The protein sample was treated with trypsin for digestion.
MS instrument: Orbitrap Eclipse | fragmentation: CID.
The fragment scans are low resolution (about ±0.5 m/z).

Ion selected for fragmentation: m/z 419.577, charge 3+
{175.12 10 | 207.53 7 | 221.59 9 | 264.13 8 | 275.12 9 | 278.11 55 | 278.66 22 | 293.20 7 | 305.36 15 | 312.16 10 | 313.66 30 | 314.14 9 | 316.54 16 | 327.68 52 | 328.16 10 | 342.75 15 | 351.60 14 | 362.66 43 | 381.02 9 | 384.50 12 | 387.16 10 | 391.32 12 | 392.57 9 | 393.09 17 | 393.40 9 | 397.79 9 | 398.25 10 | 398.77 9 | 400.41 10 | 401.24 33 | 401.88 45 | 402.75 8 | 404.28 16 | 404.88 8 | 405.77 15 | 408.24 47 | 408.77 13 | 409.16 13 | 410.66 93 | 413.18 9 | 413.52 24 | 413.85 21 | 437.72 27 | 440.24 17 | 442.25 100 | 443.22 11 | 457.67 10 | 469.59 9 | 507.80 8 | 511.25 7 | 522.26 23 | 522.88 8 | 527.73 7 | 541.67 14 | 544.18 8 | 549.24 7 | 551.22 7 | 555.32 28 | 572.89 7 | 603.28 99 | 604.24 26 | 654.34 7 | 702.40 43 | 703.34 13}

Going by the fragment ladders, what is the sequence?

The precursor m/z of 419.577 at charge 3+ translates to a neutral mass of 1255.709 Da.

y ladder as read from the C-terminus, with water plus a proton (19.018) as the base:
y1 175.12: +156.10 = R
y2 312.16: +137.04 = H
y3 440.24: +128.08 = Q
y4 603.28: +163.04 = Y
y5 702.40: +99.12 = V
Going from the last y ion to the whole peptide (MH+): 554.32 = possibly H + L/I, or S + Y, after taking off the terminal +304.21 (order not shown)

b series, N-terminal end first, starting from the mass of a proton (1.007):
b1 442.25: +441.24 = H with the terminal +304.21
b2 555.32: +113.07 = L/I
b3 654.34: +99.02 = V

The spectrum is assigned to [TMTpro]-HIVYQHR, calculated mass 1255.711 Da. The ladders do not distinguish L from I.

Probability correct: 99%
Labelled peaks:
mz,ion
175.12,y1 +R
312.16,y2 +H
440.24,y3 +Q
603.28,y4 +Y
702.40,y5 +V
351.60,y5++
408.24,y6++ +I
442.25,b1 +[TMTpro]-H
221.59,b1++
555.32,b2 +I
278.11,b2++
654.34,b3 +V
327.68,b3++
293.20,y4-H2O++
443.22,b1 13C
604.24,y4 13C
703.34,y5 13C